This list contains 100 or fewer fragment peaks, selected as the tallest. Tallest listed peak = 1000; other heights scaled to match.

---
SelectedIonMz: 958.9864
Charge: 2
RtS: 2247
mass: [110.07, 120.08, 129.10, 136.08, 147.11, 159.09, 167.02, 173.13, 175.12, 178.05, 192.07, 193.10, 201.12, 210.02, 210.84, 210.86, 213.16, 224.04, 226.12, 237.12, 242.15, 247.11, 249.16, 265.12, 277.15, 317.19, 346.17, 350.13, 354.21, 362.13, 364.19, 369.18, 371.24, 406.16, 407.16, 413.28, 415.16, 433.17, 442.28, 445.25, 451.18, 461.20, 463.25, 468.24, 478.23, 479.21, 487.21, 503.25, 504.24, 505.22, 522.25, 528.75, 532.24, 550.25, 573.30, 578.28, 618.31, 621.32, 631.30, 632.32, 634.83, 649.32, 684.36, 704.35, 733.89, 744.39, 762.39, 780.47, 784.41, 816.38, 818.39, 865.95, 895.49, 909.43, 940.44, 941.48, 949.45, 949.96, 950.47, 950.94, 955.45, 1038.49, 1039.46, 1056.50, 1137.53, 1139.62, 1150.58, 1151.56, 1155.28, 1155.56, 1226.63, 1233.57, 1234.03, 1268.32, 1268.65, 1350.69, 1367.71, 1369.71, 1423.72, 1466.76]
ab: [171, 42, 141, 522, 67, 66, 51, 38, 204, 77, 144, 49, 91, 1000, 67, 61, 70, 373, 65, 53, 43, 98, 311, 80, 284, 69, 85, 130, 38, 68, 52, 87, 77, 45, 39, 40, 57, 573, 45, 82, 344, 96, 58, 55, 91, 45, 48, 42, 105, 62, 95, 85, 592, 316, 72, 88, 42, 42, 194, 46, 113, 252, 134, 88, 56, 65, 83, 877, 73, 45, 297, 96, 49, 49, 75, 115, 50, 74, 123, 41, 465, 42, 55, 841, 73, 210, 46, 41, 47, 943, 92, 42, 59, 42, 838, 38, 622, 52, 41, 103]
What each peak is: 175.12 -> y1, 317.19 -> y3, 445.25 -> y4, 573.30 -> y5, 704.35 -> y6, 818.39 -> y7, 955.45 -> y8, 478.23 -> y8^2, 1056.50 -> y9, 528.75 -> y9^2, 1155.56 -> y10, 578.28 -> y10^2, 1268.65 -> y11, 634.83 -> y11^2, 1367.71 -> y12, 684.36 -> y12^2, 1466.76 -> y13, 733.89 -> y13^2, 784.41 -> y14^2, 865.95 -> y15^2, 350.13 -> b3, 451.18 -> b4, 550.25 -> b5, 649.32 -> b6, 762.39 -> b7, 1038.49 -> y9-H2O, 1039.46 -> y9-NH3, 1350.69 -> y12-NH3, 433.17 -> b4-H2O, 532.24 -> b5-H2O, 631.30 -> b6-H2O, 744.39 -> b7-H2O, 522.25 -> a5, 621.32 -> a6, 950.47 -> prec-NH3^2, 173.13 -> internal TV-CO, 201.12 -> internal TV, 213.16 -> internal VI, 237.12 -> internal YT-CO, 247.11 -> internal YT-H2O, 265.12 -> internal YT, 346.17 -> internal YTV-H2O, 364.19 -> internal YTV, 413.28 -> internal TVVI, 463.25 -> internal YTVV, 479.21 -> internal DYTV, 110.07 -> Imm-H, 136.08 -> Imm-Y
Best match: ADYTVVIVTHNMQQAAR
Probability: 99%
Mods: none | Molecular formula: C82H133N25O26S | Calculated mass: 1915.9574 Da | Share of listed intensity explained: 62% | Bonds covered: 14 of 16

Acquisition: Digested with trypsin. The instrument was Q Exactive HF.